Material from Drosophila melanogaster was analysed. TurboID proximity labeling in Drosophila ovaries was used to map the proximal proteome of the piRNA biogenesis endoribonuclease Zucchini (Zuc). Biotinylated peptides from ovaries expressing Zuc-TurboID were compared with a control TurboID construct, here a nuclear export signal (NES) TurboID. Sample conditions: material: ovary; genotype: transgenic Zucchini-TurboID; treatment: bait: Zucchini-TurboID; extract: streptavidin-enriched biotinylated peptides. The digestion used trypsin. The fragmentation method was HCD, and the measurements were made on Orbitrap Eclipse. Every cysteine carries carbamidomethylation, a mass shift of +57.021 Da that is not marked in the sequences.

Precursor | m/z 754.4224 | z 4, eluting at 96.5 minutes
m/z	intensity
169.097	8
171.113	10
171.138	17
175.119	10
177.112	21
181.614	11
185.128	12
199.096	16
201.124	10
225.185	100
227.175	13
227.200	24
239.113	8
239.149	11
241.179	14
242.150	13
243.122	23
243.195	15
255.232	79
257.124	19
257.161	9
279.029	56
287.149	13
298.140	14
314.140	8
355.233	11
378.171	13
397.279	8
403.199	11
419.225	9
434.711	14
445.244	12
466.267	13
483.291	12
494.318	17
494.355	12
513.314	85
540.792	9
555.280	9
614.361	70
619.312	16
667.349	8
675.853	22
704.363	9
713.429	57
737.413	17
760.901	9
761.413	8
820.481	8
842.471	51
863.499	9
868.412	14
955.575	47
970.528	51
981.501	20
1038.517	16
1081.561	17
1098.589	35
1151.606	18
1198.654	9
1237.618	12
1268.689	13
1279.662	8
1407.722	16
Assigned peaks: [(175.119, "y1"), (513.314, "y4"), (257.161, "y4^2"), (614.361, "y5"), (713.429, "y6"), (842.471, "y7"), (970.528, "y8"), (1098.589, "y9"), (1268.689, "y11"), (171.113, "b2"), (555.280, "b6"), (1038.517, "b10"), (1151.606, "b11"), (1279.662, "b12"), (1407.722, "b13"), (1081.561, "y9-NH3"), (540.792, "y9-H2O^2"), (298.140, "int. PAE"), (355.233, "int. QLL"), (397.279, "int. LLAV"), (483.291, "int. QLLQ")]
Ranked matches:
1. GLPAESQNQLLQQILLAVQQEVTPQLR (prob. 0.99)
Mods: none
Chemical formula: C132H224N38O42
Monoisotopic mass: 3013.6560 Da
Error: +1.5 ppm
Intensity explained: 40%
Cleavages seen: 14 of 26
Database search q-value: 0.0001
Protein's organism: Drosophila melanogaster
Stretches of unproven order: G1-L2, P3-S6, Q7-L10, A17-V18, P24-L26